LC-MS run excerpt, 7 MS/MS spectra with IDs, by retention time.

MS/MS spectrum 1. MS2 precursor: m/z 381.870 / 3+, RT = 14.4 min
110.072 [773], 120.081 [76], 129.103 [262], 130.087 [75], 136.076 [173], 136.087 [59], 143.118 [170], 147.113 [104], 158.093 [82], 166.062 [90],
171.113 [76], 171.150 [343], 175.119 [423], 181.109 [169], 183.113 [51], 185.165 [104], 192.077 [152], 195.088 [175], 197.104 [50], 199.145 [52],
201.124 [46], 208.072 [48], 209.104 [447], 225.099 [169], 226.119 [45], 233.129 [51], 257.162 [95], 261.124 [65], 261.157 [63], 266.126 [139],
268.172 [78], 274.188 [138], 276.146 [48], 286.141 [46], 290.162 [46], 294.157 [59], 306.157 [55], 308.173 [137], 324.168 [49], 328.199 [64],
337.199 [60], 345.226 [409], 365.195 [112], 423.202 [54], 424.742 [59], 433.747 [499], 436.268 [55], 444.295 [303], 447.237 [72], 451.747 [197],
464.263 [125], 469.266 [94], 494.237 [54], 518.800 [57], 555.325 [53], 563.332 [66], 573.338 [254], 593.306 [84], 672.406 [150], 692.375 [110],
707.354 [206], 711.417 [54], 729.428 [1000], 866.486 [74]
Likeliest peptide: IVSHPYWNK
Confidence: high
Competing matches: none close
PTMs: none; Precursor neutral mass: 1142.588 Da
Fragment annotation:
110.072 [773] = imm H, 120.081 [76] = ?, 129.103 [262] = y1-H2O+, 130.087 [75] = y1-NH3+, 136.076 [173] = imm Y, 136.087 [59] = ?, 143.118 [170] = ?, 147.113 [104] = y1+, 158.093 [82] = ?, 166.062 [90] = ?,
171.113 [76] = ?, 171.150 [343] = ?, 175.119 [423] = ?, 181.109 [169] = ?, 183.113 [51] = ?, 185.165 [104] = a2+, 192.077 [152] = ?, 195.088 [175] = ?, 197.104 [50] = ?, 199.145 [52] = ?,
201.124 [46] = ?, 208.072 [48] = ?, 209.104 [447] = ?, 225.099 [169] = ?, 226.119 [45] = ?, 233.129 [51] = ?, 257.162 [95] = ?, 261.124 [65] = ?, 261.157 [63] = y2+, 266.126 [139] = ?,
268.172 [78] = ?, 274.188 [138] = ?, 276.146 [48] = ?, 286.141 [46] = ?, 290.162 [46] = ?, 294.157 [59] = ?, 306.157 [55] = ?, 308.173 [137] = ?, 324.168 [49] = ?, 328.199 [64] = ?,
337.199 [60] = ?, 345.226 [409] = ?, 365.195 [112] = ?, 423.202 [54] = ?, 424.742 [59] = ?, 433.747 [499] = ?, 436.268 [55] = ?, 444.295 [303] = ?, 447.237 [72] = y3+, 451.747 [197] = ?,
464.263 [125] = ?, 469.266 [94] = ?, 494.237 [54] = ?, 518.800 [57] = ?, 555.325 [53] = ?, 563.332 [66] = ?, 573.338 [254] = ?, 593.306 [84] = ?, 672.406 [150] = ?, 692.375 [110] = ?,
707.354 [206] = y5+, 711.417 [54] = ?, 729.428 [1000] = ?, 866.486 [74] = ?

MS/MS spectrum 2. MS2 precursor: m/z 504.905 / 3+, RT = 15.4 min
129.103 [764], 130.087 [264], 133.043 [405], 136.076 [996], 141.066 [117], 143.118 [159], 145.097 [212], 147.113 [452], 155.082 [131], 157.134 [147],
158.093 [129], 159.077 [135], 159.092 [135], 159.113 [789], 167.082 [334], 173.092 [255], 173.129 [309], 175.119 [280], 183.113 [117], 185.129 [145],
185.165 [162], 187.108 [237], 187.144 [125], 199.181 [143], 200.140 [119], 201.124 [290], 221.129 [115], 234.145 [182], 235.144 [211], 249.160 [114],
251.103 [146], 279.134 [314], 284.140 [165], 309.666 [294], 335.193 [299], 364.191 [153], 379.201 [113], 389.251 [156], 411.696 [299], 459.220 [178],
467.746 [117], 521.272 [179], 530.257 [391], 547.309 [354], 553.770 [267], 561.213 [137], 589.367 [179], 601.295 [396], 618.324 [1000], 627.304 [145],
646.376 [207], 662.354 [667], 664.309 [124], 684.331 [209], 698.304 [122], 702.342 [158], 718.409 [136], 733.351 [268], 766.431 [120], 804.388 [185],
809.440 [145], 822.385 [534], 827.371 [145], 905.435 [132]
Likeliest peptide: QMFGDTDETVNKK
Confidence: high
Competing matches: none close
PTMs: none; Precursor neutral mass: 1511.693 Da
Fragment annotation:
129.103 [764] = y1-H2O+, 130.087 [264] = y1-NH3+, 133.043 [405] = ?, 136.076 [996] = ?, 141.066 [117] = ?, 143.118 [159] = ?, 145.097 [212] = ?, 147.113 [452] = y1+, 155.082 [131] = ?, 157.134 [147] = ?,
158.093 [129] = ?, 159.077 [135] = ?, 159.092 [135] = ?, 159.113 [789] = ?, 167.082 [334] = ?, 173.092 [255] = ?, 173.129 [309] = ?, 175.119 [280] = ?, 183.113 [117] = ?, 185.129 [145] = ?,
185.165 [162] = ?, 187.108 [237] = ?, 187.144 [125] = ?, 199.181 [143] = ?, 200.140 [119] = ?, 201.124 [290] = ?, 221.129 [115] = ?, 234.145 [182] = ?, 235.144 [211] = ?, 249.160 [114] = ?,
251.103 [146] = ?, 279.134 [314] = ?, 284.140 [165] = ?, 309.666 [294] = ?, 335.193 [299] = ?, 364.191 [153] = ?, 379.201 [113] = ?, 389.251 [156] = y3+, 411.696 [299] = ?, 459.220 [178] = ?,
467.746 [117] = y8++, 521.272 [179] = ?, 530.257 [391] = ?, 547.309 [354] = ?, 553.770 [267] = y10++, 561.213 [137] = b5-H2O+, 589.367 [179] = y5+, 601.295 [396] = ?, 618.324 [1000] = ?, 627.304 [145] = y11++,
646.376 [207] = ?, 662.354 [667] = ?, 664.309 [124] = ?, 684.331 [209] = ?, 698.304 [122] = ?, 702.342 [158] = ?, 718.409 [136] = y6+, 733.351 [268] = ?, 766.431 [120] = ?, 804.388 [185] = ?,
809.440 [145] = ?, 822.385 [534] = ?, 827.371 [145] = ?, 905.435 [132] = ?

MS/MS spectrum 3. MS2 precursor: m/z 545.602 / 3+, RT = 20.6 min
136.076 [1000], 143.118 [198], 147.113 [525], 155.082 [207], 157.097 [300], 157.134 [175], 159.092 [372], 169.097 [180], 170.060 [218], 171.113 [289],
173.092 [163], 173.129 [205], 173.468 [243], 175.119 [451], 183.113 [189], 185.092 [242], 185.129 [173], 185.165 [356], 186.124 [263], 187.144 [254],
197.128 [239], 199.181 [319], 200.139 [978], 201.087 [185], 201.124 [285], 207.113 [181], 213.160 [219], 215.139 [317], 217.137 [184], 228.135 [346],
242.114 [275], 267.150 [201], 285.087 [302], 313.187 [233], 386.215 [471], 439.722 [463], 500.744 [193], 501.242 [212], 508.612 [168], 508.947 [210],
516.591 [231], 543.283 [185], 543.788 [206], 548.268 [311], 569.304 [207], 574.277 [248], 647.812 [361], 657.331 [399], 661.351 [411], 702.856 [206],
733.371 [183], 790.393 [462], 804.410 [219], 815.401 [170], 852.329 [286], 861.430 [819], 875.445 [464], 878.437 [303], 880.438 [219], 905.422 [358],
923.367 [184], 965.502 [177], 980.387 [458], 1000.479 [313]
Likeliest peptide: SPGVFFGQSTHANGTK
Confidence: high
Competing matches: none close
PTMs: none; Precursor neutral mass: 1633.784 Da
Fragment annotation:
136.076 [1000] = ?, 143.118 [198] = ?, 147.113 [525] = y1+, 155.082 [207] = ?, 157.097 [300] = a2+, 157.134 [175] = ?, 159.092 [372] = ?, 169.097 [180] = ?, 170.060 [218] = ?, 171.113 [289] = ?,
173.092 [163] = ?, 173.129 [205] = ?, 173.468 [243] = ?, 175.119 [451] = ?, 183.113 [189] = ?, 185.092 [242] = b2+, 185.129 [173] = ?, 185.165 [356] = ?, 186.124 [263] = ?, 187.144 [254] = ?,
197.128 [239] = ?, 199.181 [319] = ?, 200.139 [978] = ?, 201.087 [185] = ?, 201.124 [285] = ?, 207.113 [181] = ?, 213.160 [219] = ?, 215.139 [317] = ?, 217.137 [184] = ?, 228.135 [346] = ?,
242.114 [275] = b3+, 267.150 [201] = ?, 285.087 [302] = ?, 313.187 [233] = ?, 386.215 [471] = ?, 439.722 [463] = ?, 500.744 [193] = y10++, 501.242 [212] = y10++ iso1, 508.612 [168] = ?, 508.947 [210] = ?,
516.591 [231] = y15+++, 543.283 [185] = ?, 543.788 [206] = ?, 548.268 [311] = ?, 569.304 [207] = ?, 574.277 [248] = y11++, 647.812 [361] = y12++, 657.331 [399] = ?, 661.351 [411] = ?, 702.856 [206] = ?,
733.371 [183] = ?, 790.393 [462] = ?, 804.410 [219] = ?, 815.401 [170] = y8+, 852.329 [286] = ?, 861.430 [819] = ?, 875.445 [464] = ?, 878.437 [303] = ?, 880.438 [219] = ?, 905.422 [358] = ?,
923.367 [184] = ?, 965.502 [177] = ?, 980.387 [458] = ?, 1000.479 [313] = y10+

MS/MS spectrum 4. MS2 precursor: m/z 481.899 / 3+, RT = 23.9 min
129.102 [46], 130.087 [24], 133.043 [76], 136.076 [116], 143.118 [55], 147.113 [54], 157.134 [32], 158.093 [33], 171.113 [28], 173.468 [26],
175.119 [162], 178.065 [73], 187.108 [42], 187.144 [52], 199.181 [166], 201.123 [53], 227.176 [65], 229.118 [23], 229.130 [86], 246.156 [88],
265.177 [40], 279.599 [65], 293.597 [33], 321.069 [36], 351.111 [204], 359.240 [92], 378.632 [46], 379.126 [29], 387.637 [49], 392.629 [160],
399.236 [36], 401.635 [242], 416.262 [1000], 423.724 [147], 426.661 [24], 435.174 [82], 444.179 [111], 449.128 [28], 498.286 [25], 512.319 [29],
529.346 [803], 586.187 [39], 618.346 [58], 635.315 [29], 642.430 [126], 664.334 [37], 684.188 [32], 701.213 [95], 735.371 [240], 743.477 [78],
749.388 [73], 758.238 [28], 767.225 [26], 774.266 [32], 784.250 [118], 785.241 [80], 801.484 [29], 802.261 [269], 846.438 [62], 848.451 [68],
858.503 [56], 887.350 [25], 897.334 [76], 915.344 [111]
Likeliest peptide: C(+57.02)C(+57.02)QHDTILGIAR
Confidence: very high
Competing matches: none close
PTMs: carbamidomethylation on C1 and carbamidomethylation on C2; Precursor neutral mass: 1442.675 Da
Fragment annotation:
129.102 [46] = ?, 130.087 [24] = ?, 133.043 [76] = a1+, 136.076 [116] = ?, 143.118 [55] = int LG-CO, 147.113 [54] = ?, 157.134 [32] = ?, 158.093 [33] = y1-NH3+, 171.113 [28] = int LG, 173.468 [26] = ?,
175.119 [162] = y1+, 178.065 [73] = ?, 187.108 [42] = ?, 187.144 [52] = ?, 199.181 [166] = int IL-CO, 201.123 [53] = ?, 227.176 [65] = int IL, 229.118 [23] = ?, 229.130 [86] = y2-NH3+, 246.156 [88] = y2+,
265.177 [40] = y5++, 279.599 [65] = ?, 293.597 [33] = b4++, 321.069 [36] = b2+, 351.111 [204] = b5++, 359.240 [92] = y3+, 378.632 [46] = ?, 379.126 [29] = ?, 387.637 [49] = ?, 392.629 [160] = b6-H2O++,
399.236 [36] = y4-NH3+, 401.635 [242] = b6++, 416.262 [1000] = y4+, 423.724 [147] = ?, 426.661 [24] = ?, 435.174 [82] = ?, 444.179 [111] = ?, 449.128 [28] = b3+, 498.286 [25] = y9++, 512.319 [29] = y5-NH3+,
529.346 [803] = y5+, 586.187 [39] = b4+, 618.346 [58] = ?, 635.315 [29] = ?, 642.430 [126] = y6+, 664.334 [37] = ?, 684.188 [32] = b5-NH3+, 701.213 [95] = b5+, 735.371 [240] = ?, 743.477 [78] = y7+,
749.388 [73] = ?, 758.238 [28] = ?, 767.225 [26] = ?, 774.266 [32] = a6+, 784.250 [118] = b6-H2O+, 785.241 [80] = b6-NH3+, 801.484 [29] = ?, 802.261 [269] = b6+, 846.438 [62] = ?, 848.451 [68] = ?,
858.503 [56] = y8+, 887.350 [25] = a7+, 897.334 [76] = b7-H2O+, 915.344 [111] = b7+

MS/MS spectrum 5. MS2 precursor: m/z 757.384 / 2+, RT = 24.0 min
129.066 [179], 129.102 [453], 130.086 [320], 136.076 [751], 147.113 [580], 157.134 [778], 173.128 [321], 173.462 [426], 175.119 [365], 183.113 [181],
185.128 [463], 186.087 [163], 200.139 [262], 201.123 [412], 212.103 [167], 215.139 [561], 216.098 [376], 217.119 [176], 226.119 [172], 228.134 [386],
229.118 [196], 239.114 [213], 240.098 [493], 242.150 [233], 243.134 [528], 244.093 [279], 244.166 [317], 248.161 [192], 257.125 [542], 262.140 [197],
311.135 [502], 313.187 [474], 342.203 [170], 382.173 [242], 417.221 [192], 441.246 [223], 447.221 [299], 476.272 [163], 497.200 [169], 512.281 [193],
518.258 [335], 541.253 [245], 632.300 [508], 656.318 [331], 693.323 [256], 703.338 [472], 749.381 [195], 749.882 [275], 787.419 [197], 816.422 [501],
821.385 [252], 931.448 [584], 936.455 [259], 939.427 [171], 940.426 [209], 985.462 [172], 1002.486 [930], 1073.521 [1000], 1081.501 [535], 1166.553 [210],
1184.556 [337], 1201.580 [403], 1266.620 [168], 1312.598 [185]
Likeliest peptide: ALQQAADLANANADK
Confidence: very high
Competing matches: none close
PTMs: none; Precursor neutral mass: 1512.753 Da
Fragment annotation:
129.066 [179] = ?, 129.102 [453] = y1-H2O+, 130.086 [320] = y1-NH3+, 136.076 [751] = ?, 147.113 [580] = y1+, 157.134 [778] = a2+, 173.128 [321] = ?, 173.462 [426] = ?, 175.119 [365] = ?, 183.113 [181] = ?,
185.128 [463] = b2+, 186.087 [163] = int AN, 200.139 [262] = ?, 201.123 [412] = int DL-CO, 212.103 [167] = ?, 215.139 [561] = ?, 216.098 [376] = ?, 217.119 [176] = ?, 226.119 [172] = ?, 228.134 [386] = ?,
229.118 [196] = int DL, 239.114 [213] = ?, 240.098 [493] = ?, 242.150 [233] = int LQ, 243.134 [528] = ?, 244.093 [279] = ?, 244.166 [317] = ?, 248.161 [192] = ?, 257.125 [542] = int QQ, 262.140 [197] = y2+,
311.135 [502] = ?, 313.187 [474] = b3+, 342.203 [170] = ?, 382.173 [242] = ?, 417.221 [192] = ?, 441.246 [223] = b4+, 447.221 [299] = y4+, 476.272 [163] = ?, 497.200 [169] = ?, 512.281 [193] = b5+,
518.258 [335] = y5+, 541.253 [245] = ?, 632.300 [508] = y6+, 656.318 [331] = y13-H2O++, 693.323 [256] = ?, 703.338 [472] = y7+, 749.381 [195] = ?, 749.882 [275] = ?, 787.419 [197] = ?, 816.422 [501] = y8+,
821.385 [252] = ?, 931.448 [584] = y9+, 936.455 [259] = ?, 939.427 [171] = ?, 940.426 [209] = ?, 985.462 [172] = y10-NH3+, 1002.486 [930] = y10+, 1073.521 [1000] = y11+, 1081.501 [535] = ?, 1166.553 [210] = ?,
1184.556 [337] = y12-NH3+, 1201.580 [403] = y12+, 1266.620 [168] = ?, 1312.598 [185] = ?

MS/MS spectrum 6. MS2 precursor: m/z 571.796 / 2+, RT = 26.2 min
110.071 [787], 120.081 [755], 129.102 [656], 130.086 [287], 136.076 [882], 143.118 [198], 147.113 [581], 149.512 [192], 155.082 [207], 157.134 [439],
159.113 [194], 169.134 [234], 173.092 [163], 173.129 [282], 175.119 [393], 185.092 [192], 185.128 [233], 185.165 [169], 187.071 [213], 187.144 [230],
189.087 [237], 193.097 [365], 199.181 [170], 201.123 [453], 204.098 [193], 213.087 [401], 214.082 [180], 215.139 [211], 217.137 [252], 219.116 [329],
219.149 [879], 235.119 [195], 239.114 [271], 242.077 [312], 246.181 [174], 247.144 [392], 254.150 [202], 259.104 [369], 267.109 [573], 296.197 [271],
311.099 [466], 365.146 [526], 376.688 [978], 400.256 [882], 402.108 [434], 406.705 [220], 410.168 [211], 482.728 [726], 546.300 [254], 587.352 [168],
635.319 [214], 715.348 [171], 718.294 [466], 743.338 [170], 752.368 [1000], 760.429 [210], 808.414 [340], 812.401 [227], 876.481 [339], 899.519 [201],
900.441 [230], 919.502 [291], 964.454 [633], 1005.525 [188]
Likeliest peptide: HEFDTIPGVK
Confidence: very high
Competing matches: none close
PTMs: none; Precursor neutral mass: 1141.577 Da
Fragment annotation:
110.071 [787] = imm H, 120.081 [755] = imm F, 129.102 [656] = y1-H2O+, 130.086 [287] = y1-NH3+, 136.076 [882] = ?, 143.118 [198] = ?, 147.113 [581] = y1+, 149.512 [192] = ?, 155.082 [207] = ?, 157.134 [439] = ?,
159.113 [194] = ?, 169.134 [234] = ?, 173.092 [163] = ?, 173.129 [282] = ?, 175.119 [393] = ?, 185.092 [192] = ?, 185.128 [233] = ?, 185.165 [169] = ?, 187.071 [213] = ?, 187.144 [230] = ?,
189.087 [237] = ?, 193.097 [365] = ?, 199.181 [170] = ?, 201.123 [453] = ?, 204.098 [193] = ?, 213.087 [401] = ?, 214.082 [180] = ?, 215.139 [211] = ?, 217.137 [252] = ?, 219.116 [329] = ?,
219.149 [879] = ?, 235.119 [195] = ?, 239.114 [271] = a2+, 242.077 [312] = ?, 246.181 [174] = y2+, 247.144 [392] = ?, 254.150 [202] = int PGV, 259.104 [369] = ?, 267.109 [573] = b2+, 296.197 [271] = ?,
311.099 [466] = ?, 365.146 [526] = ?, 376.688 [978] = ?, 400.256 [882] = y4+, 402.108 [434] = ?, 406.705 [220] = ?, 410.168 [211] = ?, 482.728 [726] = ?, 546.300 [254] = ?, 587.352 [168] = ?,
635.319 [214] = ?, 715.348 [171] = ?, 718.294 [466] = ?, 743.338 [170] = b6+, 752.368 [1000] = ?, 760.429 [210] = ?, 808.414 [340] = ?, 812.401 [227] = ?, 876.481 [339] = y8+, 899.519 [201] = ?,
900.441 [230] = ?, 919.502 [291] = ?, 964.454 [633] = ?, 1005.525 [188] = y9+

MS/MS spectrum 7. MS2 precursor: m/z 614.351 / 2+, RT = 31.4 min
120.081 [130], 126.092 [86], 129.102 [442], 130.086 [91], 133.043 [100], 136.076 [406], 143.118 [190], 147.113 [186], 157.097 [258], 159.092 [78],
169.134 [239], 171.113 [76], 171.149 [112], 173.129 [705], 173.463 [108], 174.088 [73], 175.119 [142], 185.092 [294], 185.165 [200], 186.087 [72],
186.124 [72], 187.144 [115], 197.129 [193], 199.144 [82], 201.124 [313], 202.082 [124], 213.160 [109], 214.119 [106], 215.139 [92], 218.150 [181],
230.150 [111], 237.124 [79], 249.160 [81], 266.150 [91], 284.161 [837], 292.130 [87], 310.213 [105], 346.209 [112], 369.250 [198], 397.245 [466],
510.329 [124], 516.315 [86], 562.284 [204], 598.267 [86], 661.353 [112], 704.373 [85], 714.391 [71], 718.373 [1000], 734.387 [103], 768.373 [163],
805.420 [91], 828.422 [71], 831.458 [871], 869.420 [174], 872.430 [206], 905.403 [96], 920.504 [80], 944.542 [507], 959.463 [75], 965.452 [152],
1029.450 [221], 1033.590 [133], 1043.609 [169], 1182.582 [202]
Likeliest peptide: SPVILGVSEGAAK
Confidence: very high
Competing matches: none close
PTMs: none; Precursor neutral mass: 1226.687 Da
Fragment annotation:
120.081 [130] = ?, 126.092 [86] = ?, 129.102 [442] = y1-H2O+, 130.086 [91] = y1-NH3+, 133.043 [100] = ?, 136.076 [406] = ?, 143.118 [190] = int LG-CO, 147.113 [186] = y1+, 157.097 [258] = a2+, 159.092 [78] = ?,
169.134 [239] = int PV-CO, 171.113 [76] = int LG, 171.149 [112] = ?, 173.129 [705] = ?, 173.463 [108] = ?, 174.088 [73] = ?, 175.119 [142] = ?, 185.092 [294] = b2+, 185.165 [200] = int VI-CO, 186.087 [72] = ?,
186.124 [72] = ?, 187.144 [115] = ?, 197.129 [193] = int PV, 199.144 [82] = ?, 201.124 [313] = y2-NH3+, 202.082 [124] = ?, 213.160 [109] = int VI, 214.119 [106] = ?, 215.139 [92] = ?, 218.150 [181] = y2+,
230.150 [111] = ?, 237.124 [79] = ?, 249.160 [81] = ?, 266.150 [91] = b3-H2O+, 284.161 [837] = b3+, 292.130 [87] = ?, 310.213 [105] = int PVI, 346.209 [112] = y4+, 369.250 [198] = a4+, 397.245 [466] = b4+,
510.329 [124] = b5+, 516.315 [86] = ?, 562.284 [204] = y6+, 598.267 [86] = ?, 661.353 [112] = y7+, 704.373 [85] = ?, 714.391 [71] = ?, 718.373 [1000] = y8+, 734.387 [103] = ?, 768.373 [163] = ?,
805.420 [91] = ?, 828.422 [71] = ?, 831.458 [871] = y9+, 869.420 [174] = ?, 872.430 [206] = ?, 905.403 [96] = ?, 920.504 [80] = ?, 944.542 [507] = y10+, 959.463 [75] = ?, 965.452 [152] = ?,
1029.450 [221] = ?, 1033.590 [133] = ?, 1043.609 [169] = y11+, 1182.582 [202] = ?

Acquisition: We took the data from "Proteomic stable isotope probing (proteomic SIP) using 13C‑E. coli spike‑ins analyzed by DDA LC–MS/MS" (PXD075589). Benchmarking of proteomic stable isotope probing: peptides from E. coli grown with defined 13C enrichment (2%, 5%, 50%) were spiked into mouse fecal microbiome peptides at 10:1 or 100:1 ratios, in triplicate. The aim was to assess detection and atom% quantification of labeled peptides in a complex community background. Sample conditions: organism: mouse gut microbiome with Escherichia coli spike-in; material: feces peptides spiked with E. coli peptides; treatment: 13C-labeled E. coli peptide spike-in; dose: 2 atom% 13C. The protease used was trypsin. Acquired on Orbitrap Fusion with HCD.